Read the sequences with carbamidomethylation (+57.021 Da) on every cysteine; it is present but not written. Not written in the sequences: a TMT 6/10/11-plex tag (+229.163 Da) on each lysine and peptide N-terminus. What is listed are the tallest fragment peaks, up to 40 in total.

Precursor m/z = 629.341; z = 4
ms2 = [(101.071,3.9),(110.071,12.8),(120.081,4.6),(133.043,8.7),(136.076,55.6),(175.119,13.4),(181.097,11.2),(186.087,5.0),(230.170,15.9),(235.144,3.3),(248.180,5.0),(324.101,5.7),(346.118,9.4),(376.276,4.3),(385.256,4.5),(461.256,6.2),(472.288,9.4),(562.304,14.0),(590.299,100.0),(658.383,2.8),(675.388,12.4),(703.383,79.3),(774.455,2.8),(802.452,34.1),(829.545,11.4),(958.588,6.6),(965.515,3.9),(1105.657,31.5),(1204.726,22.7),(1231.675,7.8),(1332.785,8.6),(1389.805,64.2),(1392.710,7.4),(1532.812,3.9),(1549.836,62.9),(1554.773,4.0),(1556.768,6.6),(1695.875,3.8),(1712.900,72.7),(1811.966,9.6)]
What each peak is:
175.119 y1 +R
385.256 y3 +PL
472.288 y4 +S
829.545 y5 +K
958.588 y6 +E
1105.657 y7 +F
1204.726 y8 +V
1332.785 y9 +Q
1389.805 y10 +G
1549.836 y11 +C
1712.900 y12 +Y
1811.966 y13 +V
461.256 b3 +SSG
590.299 b4 +E
703.383 b5 +I
802.452 b6 +V
965.515 b7 +Y
1556.768 b12
658.383 y9-NH3^2
1532.812 y11-NH3
1695.875 y12-NH3
562.304 a4
675.388 a5
774.455 a6
186.087 int. GQ
324.101 int. YC
346.118 int. CGQ
101.071 immonium Q
120.081 immonium F
133.043 immonium C(cam)
136.076 immonium Y
230.170 whole tag
Best hit: SSGEIVYCGQVFEKSPLR (confidence 0.99)
Mods: only the fixed ones
Elemental formula: C106[13C]8H182N26[15N]2O33S
Calculated monoisotopic mass: 2513.3354 Da
Cleavages seen: 14 of 17
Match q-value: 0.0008
Measured neutral mass: 2513.335 Da
Stretches of unproven order: S1-G3, P16-L17

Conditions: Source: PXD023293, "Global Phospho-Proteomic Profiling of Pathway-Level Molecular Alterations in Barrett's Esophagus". The material is from Homo sapiens. The sample: material: esophageal biopsy; multiplexed: Barrett's esophagus, paired adjacent normal and non-Barrett's control biopsies. For digestion, trypsin was used. Analysis was carried out on Q Exactive HF-X. Processing: isotope clusters collapsed and converted to charge 1; other peaks left as measured.